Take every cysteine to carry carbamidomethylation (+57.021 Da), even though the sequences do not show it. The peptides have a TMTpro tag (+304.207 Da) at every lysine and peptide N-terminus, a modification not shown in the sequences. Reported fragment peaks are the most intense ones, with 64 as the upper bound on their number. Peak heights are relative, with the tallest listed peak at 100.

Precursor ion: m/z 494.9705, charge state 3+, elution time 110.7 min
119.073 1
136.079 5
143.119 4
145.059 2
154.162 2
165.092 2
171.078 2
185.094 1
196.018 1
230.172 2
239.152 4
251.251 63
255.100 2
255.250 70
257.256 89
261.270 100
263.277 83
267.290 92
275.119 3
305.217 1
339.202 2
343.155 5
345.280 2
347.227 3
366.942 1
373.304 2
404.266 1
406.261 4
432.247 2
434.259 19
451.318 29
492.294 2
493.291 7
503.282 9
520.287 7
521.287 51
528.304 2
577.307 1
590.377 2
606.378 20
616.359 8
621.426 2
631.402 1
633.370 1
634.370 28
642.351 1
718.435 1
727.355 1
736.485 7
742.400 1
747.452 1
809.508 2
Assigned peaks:
521.287 b2
451.318 y1
634.370 b3
606.378 a3
434.259 b1
503.282 b2-H2O
616.359 b3-H2O
493.291 a2
406.261 a1
621.426 y3
718.435 y4-H2O
747.452 b4
Ranked matches:
- ESILDGLK (50%)
- ESLIDGIK (50%)
The I/L forms fit the peaks equally well.
Observed mass: 1481.890 Da

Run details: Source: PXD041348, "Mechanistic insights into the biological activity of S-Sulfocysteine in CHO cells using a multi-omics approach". Derived from Cricetulus griseus. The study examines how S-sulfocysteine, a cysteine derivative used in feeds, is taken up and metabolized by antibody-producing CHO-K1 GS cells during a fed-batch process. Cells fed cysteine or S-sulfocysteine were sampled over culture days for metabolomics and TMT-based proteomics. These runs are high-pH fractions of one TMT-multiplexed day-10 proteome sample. Sample conditions: run type: fraction series; strain: CHO-K1 GS; material: cells; extract: tryptic peptides, high pH reversed-phase fraction; fraction: fraction 2. Proteins were digested with trypsin. The spectra were recorded on timsTOF Pro.